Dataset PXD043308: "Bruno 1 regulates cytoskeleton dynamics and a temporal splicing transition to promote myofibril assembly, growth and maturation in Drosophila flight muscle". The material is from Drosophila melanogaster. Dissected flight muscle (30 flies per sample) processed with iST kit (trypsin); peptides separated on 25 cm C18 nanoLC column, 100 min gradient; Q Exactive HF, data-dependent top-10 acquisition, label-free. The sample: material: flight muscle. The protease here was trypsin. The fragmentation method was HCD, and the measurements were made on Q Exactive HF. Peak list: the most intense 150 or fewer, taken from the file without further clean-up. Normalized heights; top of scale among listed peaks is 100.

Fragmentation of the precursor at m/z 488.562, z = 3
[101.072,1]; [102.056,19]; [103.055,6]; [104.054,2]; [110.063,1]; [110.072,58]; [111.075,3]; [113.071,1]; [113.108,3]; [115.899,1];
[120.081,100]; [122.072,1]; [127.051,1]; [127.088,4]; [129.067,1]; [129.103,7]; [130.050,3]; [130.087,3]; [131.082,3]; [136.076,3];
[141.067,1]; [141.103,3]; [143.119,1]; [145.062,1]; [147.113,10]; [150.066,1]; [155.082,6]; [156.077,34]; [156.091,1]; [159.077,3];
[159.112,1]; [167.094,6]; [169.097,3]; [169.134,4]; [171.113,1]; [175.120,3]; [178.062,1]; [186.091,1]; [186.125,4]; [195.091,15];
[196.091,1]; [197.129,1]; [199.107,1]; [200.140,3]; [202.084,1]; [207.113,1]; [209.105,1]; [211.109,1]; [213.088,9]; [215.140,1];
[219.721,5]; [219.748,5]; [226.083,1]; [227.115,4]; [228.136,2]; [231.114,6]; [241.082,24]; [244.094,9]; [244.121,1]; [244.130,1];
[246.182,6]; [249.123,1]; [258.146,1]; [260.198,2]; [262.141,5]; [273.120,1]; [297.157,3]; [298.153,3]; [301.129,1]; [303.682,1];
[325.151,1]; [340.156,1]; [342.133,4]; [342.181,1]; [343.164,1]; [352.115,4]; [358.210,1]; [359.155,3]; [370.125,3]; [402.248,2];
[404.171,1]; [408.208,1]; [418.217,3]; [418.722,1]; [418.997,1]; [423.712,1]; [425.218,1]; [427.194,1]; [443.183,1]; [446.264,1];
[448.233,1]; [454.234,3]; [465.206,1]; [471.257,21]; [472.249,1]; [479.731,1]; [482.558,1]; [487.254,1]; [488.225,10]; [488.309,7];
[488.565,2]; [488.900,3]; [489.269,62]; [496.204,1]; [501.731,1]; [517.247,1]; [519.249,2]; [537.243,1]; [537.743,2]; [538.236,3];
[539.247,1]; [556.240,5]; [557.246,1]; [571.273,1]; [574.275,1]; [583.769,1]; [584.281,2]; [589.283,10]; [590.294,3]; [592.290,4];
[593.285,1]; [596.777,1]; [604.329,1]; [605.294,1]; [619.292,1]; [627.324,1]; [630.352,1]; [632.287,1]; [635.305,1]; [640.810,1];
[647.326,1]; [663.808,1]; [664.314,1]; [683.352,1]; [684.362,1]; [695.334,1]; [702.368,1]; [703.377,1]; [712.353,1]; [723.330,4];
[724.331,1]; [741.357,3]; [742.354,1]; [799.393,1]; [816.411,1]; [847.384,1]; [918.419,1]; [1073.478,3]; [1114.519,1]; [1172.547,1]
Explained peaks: y1 at 156.077; y2 at 227.115; y3 at 298.153; y4 at 427.194; y5 at 556.240; y6 at 741.357; y10 at 1073.478; y10 2+ at 537.243; y11 at 1172.547; y12 2+ at 635.305; y13 2+ at 663.808; b2 at 195.091; b5 at 448.233; b7 at 592.290; b8 at 723.330; b10 2+ at 519.249; b11 2+ at 583.769; b12 2+ at 619.292; y2-H2O at 209.105; y5-H2O at 538.236; b7-H2O at 574.275; a2 at 167.094; a8 at 695.334; precursor-H2O 3+ at 482.558; precursor 3+ at 488.565; internal GSG at 202.084; internal VGS at 244.130; Imm-E at 102.056; Imm-M at 104.054; Imm-H at 110.072; Imm-H 13C at 111.075; y5 13C at 557.246; y13 2+ 13C at 664.314; b8 13C at 724.331; y6 13C at 742.354
Best match: HGPVGSGMK[Carbamidomethyl]EEAAH
ID confidence: very likely, 90%
Calculated monoisotopic mass: 1462.6623 Da
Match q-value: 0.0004
Protein match: NADH dehydrogenase [ubiquinone] 1 beta subcomplex subunit 10 (ND-PDSW, Q9VQR2)
Residues: 146-159
Measured neutral mass: 1462.664 Da
Order taken from the database: S6-G7